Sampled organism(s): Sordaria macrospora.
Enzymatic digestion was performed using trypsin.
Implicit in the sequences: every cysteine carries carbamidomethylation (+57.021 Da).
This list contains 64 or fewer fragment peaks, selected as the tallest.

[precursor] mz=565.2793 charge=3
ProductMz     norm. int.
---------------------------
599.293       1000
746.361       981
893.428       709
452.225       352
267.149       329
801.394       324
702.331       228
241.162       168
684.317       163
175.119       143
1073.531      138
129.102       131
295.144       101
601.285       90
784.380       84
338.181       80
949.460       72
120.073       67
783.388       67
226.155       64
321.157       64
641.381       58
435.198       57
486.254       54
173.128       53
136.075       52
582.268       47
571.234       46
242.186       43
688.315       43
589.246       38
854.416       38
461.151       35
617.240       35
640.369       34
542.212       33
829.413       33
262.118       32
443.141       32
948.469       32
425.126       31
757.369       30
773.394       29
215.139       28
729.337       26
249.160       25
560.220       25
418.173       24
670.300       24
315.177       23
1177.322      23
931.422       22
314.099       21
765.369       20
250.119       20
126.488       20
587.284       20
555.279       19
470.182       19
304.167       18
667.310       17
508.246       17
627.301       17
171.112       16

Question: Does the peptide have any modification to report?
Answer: Negative.

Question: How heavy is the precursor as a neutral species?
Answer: In daltons, 1692.816, from (m/z − 1.00728) × 3.

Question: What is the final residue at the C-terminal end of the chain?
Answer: Arginine (R)

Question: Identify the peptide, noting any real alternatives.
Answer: IKEDDTVFFFNYR
Confidence in the match: 0.98

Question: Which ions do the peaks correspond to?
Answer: 175.119 = y1+ | 338.181 = y2+ | 452.225 = y3+ | 599.293 = y4+ | 746.361 = y5+ | 893.428 = y6+ | 242.186 = b2+ | 486.254 = b4+ | 601.285 = b5+ | 702.331 = b6+ | 801.394 = b7+ | 948.469 = b8+ | 321.157 = y2-NH3+ | 435.198 = y3-NH3+ | 582.268 = y4-NH3+ | 729.337 = y5-NH3+ | 684.317 = b6-H2O+ | 783.388 = b7-H2O+ | 784.380 = b7-NH3+ | 262.118 = FN internal | 267.149 = FF-CO internal | 295.144 = FF internal | 461.151 = EDDT internal | 136.075 = imm(Y)

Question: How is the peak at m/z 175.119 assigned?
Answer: Identity of m/z 175.119: y1+ - the last residue (R), charge 1+.

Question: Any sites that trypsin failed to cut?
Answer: It contains 1, located after K2.

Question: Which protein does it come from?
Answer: 2,3-bisphosphoglycerate-independent phosphoglycerate mutase (SMACR_03693, A0A8S9A4J1), residues 250 to 262.

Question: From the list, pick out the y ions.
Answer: y1, y2, y3, y4, y5 and y6.